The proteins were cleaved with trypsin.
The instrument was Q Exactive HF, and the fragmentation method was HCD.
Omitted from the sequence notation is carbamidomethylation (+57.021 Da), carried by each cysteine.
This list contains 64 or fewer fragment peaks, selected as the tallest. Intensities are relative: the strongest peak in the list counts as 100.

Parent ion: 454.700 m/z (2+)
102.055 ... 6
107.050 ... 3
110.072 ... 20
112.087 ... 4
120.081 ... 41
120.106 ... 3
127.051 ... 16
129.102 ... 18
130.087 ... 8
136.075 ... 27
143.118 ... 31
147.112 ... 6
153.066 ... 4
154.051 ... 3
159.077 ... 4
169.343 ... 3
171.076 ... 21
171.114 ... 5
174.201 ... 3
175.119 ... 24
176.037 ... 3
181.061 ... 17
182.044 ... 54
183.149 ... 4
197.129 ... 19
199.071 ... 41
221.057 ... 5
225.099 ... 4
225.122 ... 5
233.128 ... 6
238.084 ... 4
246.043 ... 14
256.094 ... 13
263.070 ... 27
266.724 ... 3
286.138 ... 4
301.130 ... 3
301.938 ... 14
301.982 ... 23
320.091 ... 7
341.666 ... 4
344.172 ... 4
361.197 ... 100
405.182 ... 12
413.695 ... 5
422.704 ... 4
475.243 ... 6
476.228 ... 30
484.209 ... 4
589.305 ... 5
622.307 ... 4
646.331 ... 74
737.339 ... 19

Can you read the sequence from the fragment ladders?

A neutral mass of 907.385 Da follows from the precursor at m/z 454.700 with charge 2+.

y-ion ladder, read starting at the C-terminus, from H2O plus a proton (19.018):
y1 175.119: +156.101 = R
y2 361.197: +186.078 = W
y3 476.228: +115.031 = D
y4 589.305: +113.077 = L/I
y5 646.331: +57.026 = G
Last y ion to whole peptide (MH+): 262.06 = possibly D + M(+15.99), or M + M

b ladder, starting at 1.007 for a proton, read from the N-terminus:
b2 263.070: +262.063 = possibly D + M(+15.99), or M + M
b3 320.091: +57.021 = G

From these steps alone: <gap 262.063>GLDWR. I and L are not distinguished.

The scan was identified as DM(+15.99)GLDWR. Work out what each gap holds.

The gap of 262.063 is DM(+15.99), calculated 262.062.
Its calculated mass is 907.386 Da, and the precursor gives 907.385.

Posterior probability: 0.99
Fragment annotation: 361.197 y2; 646.331 y5; 199.071 b2-64; 476.228 y3; 263.070 b2; 175.119 y1; 256.094 b3-64; 320.091 b3; 589.305 y4; 422.704 precursor-64^2; 344.172 y2-17; 112.087 Imm-R-17; 286.138 int(GLD)